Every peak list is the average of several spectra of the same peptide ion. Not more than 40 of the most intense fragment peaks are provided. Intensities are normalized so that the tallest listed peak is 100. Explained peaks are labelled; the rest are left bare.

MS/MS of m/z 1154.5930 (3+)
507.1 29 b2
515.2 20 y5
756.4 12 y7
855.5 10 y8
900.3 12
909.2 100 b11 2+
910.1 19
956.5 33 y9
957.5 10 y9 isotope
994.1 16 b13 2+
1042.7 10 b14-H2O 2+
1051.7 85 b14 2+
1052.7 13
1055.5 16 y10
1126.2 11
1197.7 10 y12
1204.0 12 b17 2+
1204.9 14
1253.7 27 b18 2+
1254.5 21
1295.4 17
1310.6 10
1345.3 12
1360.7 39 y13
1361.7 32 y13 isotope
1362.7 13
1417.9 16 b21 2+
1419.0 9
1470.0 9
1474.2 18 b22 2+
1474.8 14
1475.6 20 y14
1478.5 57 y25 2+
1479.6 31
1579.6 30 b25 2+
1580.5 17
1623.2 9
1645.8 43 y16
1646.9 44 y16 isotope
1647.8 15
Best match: (itraq8)-SDGSVNFK(itraq8)EEDGIDYAAVTVQLPGGER
Reliability: near certain, 99%
Other possibilities: none in contention
Modifications: an iTRAQ 8-plex tag on the N-terminus and an iTRAQ 8-plex tag on K8
Molecular formula: C136[13C]14H237N39[15N]2O52
Theoretical neutral mass: 3460.7572 Da
Cleavages seen: 12 of 26
Species: Arabidopsis thaliana
Order not shown by the fragments: S1-D2, G3-D11, G12-I13, P23-G25, E26-R27

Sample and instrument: The sample material stems from Arabidopsis thaliana. Peptides were fragmented with CID. MS2 resolution: low (0.5 m/z tolerance).